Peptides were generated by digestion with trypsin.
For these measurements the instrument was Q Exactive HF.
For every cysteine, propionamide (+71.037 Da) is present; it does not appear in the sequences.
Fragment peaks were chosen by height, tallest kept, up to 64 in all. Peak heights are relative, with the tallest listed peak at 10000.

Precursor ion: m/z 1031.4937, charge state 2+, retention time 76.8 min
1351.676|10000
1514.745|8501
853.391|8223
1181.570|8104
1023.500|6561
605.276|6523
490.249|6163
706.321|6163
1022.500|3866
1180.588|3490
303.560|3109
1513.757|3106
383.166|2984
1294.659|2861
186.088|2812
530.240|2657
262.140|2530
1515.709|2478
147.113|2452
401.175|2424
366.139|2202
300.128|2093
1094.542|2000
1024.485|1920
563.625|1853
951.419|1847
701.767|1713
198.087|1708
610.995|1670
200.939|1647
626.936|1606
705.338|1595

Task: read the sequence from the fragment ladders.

With a charge of 2+, the precursor at m/z 1031.4937 amounts to 2060.973 Da as a neutral molecule.

The y-ion series, read from the C-terminus, with a start of 19.018 (water plus a proton):
y1 147.113: +128.095 = K
y2 262.140: +115.027 = D
y4 490.249: +228.109 = perhaps D + L/I, or E + V, or M + P (order unknown)
y5 605.276: +115.027 = perhaps D
y6 706.321: +101.045 = T
y7 853.391: +147.070 = F
y9 1023.500: +170.109 = perhaps A + V, or G + L/I (order unknown)
y10 1094.542: +71.042 = A
y11 1181.570: +87.028 = S
y12 1294.659: +113.089 = L/I
y13 1351.676: +57.017 = G
y14 1514.745: +163.069 = Y
Last y ion to MH+: 547.24 = a gap, left open

b series, read from the N-terminus, starting from a proton (1.007):
b2 186.088: +185.081 = perhaps A + N, or G + Q (order unknown)
b3 300.128: +114.040 = N
b4 401.175: +101.047 = T

Given the precursor mass, the b ion at 401.175 and the y ion at 1514.745 break bonds that are 147.07 apart: F

Putting the steps together: <185.081>NTFYGLSA<170.109>FT<115.027><228.109>DK. This is not a full sequence. Leu and Ile weigh the same, so both are written L.

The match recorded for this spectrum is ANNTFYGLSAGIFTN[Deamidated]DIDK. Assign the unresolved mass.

185.081: AN, 185.080 by calculation
170.109: GI, 170.106 by calculation
115.027: N[Deamidated], 115.027 by calculation
228.109: DI, 228.111 by calculation
Total: 2060.969 Da calculated, 2060.973 Da from the precursor.

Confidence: confident, 99%
Interpreted peaks:
1351.676 y13
1514.745 y14
853.391 y7
1181.570 y11
1023.500 y9
605.276 y5
490.249 y4
706.321 y6
1022.500 precursor-H2O(2+)
383.166 b4-H2O
1294.659 y12
186.088 b2
530.240 b5-H2O
262.140 y2
147.113 y1
401.175 b4
300.128 b3
1094.542 y10
951.419 b9-NH3